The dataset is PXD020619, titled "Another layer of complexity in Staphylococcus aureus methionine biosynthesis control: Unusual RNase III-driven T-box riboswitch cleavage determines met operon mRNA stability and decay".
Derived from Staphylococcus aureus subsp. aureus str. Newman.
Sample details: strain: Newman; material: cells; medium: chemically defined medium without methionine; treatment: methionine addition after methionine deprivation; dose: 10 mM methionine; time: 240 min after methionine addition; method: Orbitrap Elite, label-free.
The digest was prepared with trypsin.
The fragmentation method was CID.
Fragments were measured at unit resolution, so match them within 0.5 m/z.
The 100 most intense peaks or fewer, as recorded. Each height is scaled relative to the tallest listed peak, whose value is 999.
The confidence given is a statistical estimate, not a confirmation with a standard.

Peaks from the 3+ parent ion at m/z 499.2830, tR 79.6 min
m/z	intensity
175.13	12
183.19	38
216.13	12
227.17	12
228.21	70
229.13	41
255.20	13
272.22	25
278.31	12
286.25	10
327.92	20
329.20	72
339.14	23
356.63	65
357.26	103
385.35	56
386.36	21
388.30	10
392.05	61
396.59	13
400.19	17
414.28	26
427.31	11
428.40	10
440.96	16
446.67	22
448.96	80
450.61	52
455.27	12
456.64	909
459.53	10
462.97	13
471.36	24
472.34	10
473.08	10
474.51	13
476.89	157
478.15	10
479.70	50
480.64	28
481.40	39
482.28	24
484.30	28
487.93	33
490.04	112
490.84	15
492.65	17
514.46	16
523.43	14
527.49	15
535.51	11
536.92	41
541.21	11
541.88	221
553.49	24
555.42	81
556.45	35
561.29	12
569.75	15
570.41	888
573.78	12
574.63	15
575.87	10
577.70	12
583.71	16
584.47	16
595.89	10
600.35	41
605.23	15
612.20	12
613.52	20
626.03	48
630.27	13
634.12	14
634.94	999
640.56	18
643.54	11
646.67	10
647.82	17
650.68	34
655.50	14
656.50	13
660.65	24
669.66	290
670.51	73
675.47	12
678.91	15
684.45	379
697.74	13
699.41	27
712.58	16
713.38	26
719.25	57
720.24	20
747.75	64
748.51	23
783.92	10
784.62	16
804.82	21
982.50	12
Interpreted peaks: 228.21 = b3 | 339.14 = b4-H2O | 357.26 = b4 or b7++ | 414.28 = b5 | 448.96 = y8++ | 456.64 = y12+++ | 541.88 = y9++ | 570.41 = y10++ | 600.35 = b6 | 613.52 = y5 | 634.94 = y11++ | 684.45 = y12++ | 713.38 = b7
Putative IDs:
1. GAVEGWIAVVK[+57.0215]PGR	fair, 70%
Precursor neutral mass: 1494.827 Da